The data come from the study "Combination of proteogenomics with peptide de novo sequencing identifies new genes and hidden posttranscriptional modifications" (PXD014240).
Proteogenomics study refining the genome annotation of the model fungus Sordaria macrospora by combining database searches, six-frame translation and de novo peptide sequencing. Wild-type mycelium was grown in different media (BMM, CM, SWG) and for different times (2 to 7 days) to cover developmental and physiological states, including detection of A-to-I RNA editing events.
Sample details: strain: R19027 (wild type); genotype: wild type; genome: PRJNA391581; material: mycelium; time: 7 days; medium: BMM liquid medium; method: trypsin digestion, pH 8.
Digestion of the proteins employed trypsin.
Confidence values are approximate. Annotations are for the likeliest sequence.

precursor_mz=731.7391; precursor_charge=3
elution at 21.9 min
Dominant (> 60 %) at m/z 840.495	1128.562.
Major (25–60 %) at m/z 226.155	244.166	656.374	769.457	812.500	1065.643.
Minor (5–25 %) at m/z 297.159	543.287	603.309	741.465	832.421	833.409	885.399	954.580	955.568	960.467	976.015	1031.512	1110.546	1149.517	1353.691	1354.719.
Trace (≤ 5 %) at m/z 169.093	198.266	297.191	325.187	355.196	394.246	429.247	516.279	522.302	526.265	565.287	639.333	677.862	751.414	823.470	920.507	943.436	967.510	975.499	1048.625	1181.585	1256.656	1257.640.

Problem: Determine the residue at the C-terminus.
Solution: Lysine [K].

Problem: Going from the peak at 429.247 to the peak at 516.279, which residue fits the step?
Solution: The gap comes to 87.032. The residue that fits is serine (S), residue mass 87.032.

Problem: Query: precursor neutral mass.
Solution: Applying (m/z − 1.00728) × 3 yields 2192.195 Da.

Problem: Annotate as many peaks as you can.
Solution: 226.155 (y(2)-H2O+); 244.166 (y(2)+); 297.191 (internal-APK); 355.196 (y(3)-NH3+); 394.246 (internal-APKP); 429.247 (y(4)+); 516.279 (y(5)+); 522.302 (internal-PKPAQ); 526.265 (b(5)-NH3+); 543.287 (b(5)+); 603.309 (y(6)+); 656.374 (b(6)+); 741.465 (a(7)+); 769.457 (b(7)+); 812.500 (a(8)+); 823.470 (b(8)-NH3+); 832.421 (y(8)+); 840.495 (b(8)+); 943.436 (y(9)-NH3+); 960.467 (y(9)+); 1031.512 (y(10)+); 1048.625 (b(10)-NH3+); 1065.643 (b(10)+); 1110.546 (y(11)-H2O+); 1128.562 (y(11)+); 1256.656 (y(12)+)

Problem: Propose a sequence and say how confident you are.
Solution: RLSGELIAPKPAQTQSSGQPK 0.99

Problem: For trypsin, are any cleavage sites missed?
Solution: The count is 1, after R1.

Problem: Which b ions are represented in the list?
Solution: b5, b6, b7, b8 and b10.

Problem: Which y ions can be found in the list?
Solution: y2, y4, y5, y6, y8, y9, y10, y11 and y12.

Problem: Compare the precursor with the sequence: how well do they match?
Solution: A theoretical m/z of 731.7377 puts the error at +1.9 ppm.